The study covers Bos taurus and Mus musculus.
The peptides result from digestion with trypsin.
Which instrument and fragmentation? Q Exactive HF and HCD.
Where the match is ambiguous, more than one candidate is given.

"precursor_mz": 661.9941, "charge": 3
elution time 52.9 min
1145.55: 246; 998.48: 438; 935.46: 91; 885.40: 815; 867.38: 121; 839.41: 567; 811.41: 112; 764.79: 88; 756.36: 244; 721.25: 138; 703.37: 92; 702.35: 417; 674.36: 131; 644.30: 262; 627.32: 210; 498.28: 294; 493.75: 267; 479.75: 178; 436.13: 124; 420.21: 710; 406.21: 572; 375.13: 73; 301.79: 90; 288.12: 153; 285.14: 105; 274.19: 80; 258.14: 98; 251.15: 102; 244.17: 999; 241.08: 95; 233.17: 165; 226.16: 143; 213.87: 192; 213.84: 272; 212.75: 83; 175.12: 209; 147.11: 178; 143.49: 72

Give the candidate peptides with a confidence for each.
YGDRPIHFIEEESHVR - secure

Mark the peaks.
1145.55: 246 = y(9); 998.48: 438 = y(8); 935.46: 91 = unknown; 885.40: 815 = y(7); 867.38: 121 = unknown; 839.41: 567 = b(7); 811.41: 112 = unknown; 764.79: 88 = unknown; 756.36: 244 = y(6); 721.25: 138 = unknown; 703.37: 92 = unknown; 702.35: 417 = b(6); 674.36: 131 = a(6); 644.30: 262 = unknown; 627.32: 210 = y(5); 498.28: 294 = y(4); 493.75: 267 = b(8)++; 479.75: 178 = unknown; 436.13: 124 = unknown; 420.21: 710 = b(7)++; 406.21: 572 = unknown; 375.13: 73 = unknown; 301.79: 90 = unknown; 288.12: 153 = unknown; 285.14: 105 = internal-HF; 274.19: 80 = y(2); 258.14: 98 = unknown; 251.15: 102 = internal-IH; 244.17: 999 = unknown; 241.08: 95 = unknown; 233.17: 165 = unknown; 226.16: 143 = unknown; 213.87: 192 = unknown; 213.84: 272 = unknown; 212.75: 83 = unknown; 175.12: 209 = y(1); 147.11: 178 = unknown; 143.49: 72 = unknown

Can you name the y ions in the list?
y1, y2, y4, y5, y6, y7, y8 and y9.

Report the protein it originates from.
Interphotoreceptor matrix proteoglycan 2 (Impg2, Q80XH2, Mus musculus), residues 675 to 690.

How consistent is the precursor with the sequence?
That is an error of +0.3 ppm, since the calculated m/z is 661.9939.

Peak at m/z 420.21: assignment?
The peak at m/z 420.21 is assigned to b(7)++, which represents the first 7 residues (YGDRPIH), charge 2+.